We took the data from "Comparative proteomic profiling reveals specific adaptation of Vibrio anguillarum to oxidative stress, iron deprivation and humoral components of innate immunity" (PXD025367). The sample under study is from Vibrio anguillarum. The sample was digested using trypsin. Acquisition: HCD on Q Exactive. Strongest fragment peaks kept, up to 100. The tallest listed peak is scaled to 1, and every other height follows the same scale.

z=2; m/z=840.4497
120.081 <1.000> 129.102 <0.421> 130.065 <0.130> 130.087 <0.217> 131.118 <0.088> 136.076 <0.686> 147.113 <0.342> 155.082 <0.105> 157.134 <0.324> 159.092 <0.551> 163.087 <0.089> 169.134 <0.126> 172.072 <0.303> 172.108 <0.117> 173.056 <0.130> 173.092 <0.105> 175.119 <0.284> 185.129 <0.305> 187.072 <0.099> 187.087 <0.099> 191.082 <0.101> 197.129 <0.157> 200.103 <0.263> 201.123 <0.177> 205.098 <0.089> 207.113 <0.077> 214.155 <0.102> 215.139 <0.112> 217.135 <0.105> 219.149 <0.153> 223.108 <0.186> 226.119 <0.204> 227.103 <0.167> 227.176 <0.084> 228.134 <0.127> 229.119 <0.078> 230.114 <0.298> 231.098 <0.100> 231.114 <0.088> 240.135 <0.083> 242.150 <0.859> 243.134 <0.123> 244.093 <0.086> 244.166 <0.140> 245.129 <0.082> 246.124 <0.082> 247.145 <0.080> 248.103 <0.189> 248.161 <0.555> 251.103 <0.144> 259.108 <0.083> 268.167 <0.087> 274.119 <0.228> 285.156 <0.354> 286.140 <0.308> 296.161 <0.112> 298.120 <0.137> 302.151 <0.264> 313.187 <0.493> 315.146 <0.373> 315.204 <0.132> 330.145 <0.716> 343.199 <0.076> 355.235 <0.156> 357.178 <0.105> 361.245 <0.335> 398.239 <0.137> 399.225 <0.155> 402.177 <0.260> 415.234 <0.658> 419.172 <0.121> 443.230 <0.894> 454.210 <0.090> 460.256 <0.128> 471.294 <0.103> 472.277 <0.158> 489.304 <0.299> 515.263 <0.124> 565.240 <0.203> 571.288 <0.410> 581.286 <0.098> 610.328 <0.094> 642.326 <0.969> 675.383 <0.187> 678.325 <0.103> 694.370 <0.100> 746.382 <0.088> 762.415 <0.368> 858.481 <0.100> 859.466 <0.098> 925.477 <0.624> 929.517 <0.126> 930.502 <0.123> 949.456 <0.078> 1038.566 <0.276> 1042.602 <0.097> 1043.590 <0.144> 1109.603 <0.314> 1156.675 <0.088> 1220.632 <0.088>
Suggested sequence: (-17.03)-QFALQAIYSWQITK, 0.99
Modifications: cyclisation to pyroglutamate on the N-terminus | Theoretical neutral mass: 1678.8719 Da | Error: +7.7 ppm | Cleavages seen: 12 of 13 | Measured neutral mass: 1678.885 Da | Order taken from the database: Q1-F2
Peak annotations: 120.081 -> imm. F; 129.102 -> y1-H2O; 130.087 -> y1-NH3; 136.076 -> imm. Y; 147.113 -> y1; 157.134 -> AL-CO internal; 159.092 -> imm. W; 172.108 -> QA-CO internal; 185.129 -> AL internal; 197.129 -> IT-H2O internal; 200.103 -> QA internal; 214.155 -> LQ-CO internal; 215.139 -> IT internal; 223.108 -> YS-CO internal; 231.114 -> a2; 242.150 -> LQ internal; 246.124 -> SW-CO internal; 248.161 -> y2; 251.103 -> YS internal; 259.108 -> b2; 274.119 -> SW internal; 302.151 -> a3; 313.187 -> ALQ internal; 315.146 -> WQ internal; 330.145 -> b3; 343.199 -> QIT internal; 361.245 -> y3; 402.177 -> SWQ internal; 415.234 -> a4; 443.230 -> b4; 460.256 -> FALQ internal; 471.294 -> y4-H2O; 472.277 -> y4-NH3; 489.304 -> y4; 515.263 -> SWQI internal; 565.240 -> YSWQ internal; 571.288 -> b5; 610.328 -> y10-H2O 2+; 642.326 -> b6; 675.383 -> y5; 762.415 -> y6; 925.477 -> y7; 1038.566 -> y8; 1109.603 -> y9; 1220.632 -> y10-NH3